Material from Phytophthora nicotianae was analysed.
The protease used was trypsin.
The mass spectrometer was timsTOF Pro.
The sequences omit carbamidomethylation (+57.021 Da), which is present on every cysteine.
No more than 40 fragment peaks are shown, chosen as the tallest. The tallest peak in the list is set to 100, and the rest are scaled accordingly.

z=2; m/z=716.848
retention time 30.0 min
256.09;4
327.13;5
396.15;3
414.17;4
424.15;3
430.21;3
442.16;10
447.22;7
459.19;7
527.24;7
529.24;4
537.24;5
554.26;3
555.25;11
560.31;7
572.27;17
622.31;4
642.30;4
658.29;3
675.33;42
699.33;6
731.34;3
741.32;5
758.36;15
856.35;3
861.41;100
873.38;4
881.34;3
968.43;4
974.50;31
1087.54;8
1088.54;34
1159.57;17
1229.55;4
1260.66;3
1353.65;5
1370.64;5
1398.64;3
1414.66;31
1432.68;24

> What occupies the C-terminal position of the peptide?
K, that is, lysine.

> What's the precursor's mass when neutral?
1431.681 Da = 2 × (m/z − 1.00728).

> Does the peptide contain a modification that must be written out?
No modifications to list.

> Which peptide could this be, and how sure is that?
DGTANLWDLNEGK - almost certain

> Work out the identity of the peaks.
  861.41 y7
  675.33 y6
  1088.54 y9
  974.50 y8
  1432.68 p
  572.27 b6
  1159.57 y10
  758.36 b7
  555.25 b6-NH3
  442.16 b5-NH3
  560.31 y5
  447.22 y4
  459.19 b5
  741.32 b7-NH3
  327.13 b4-H2O
  873.38 b8
  1229.55 b11
  622.31 y11-NH3²⁺
  554.26 b6-H2O
  856.35 b8-NH3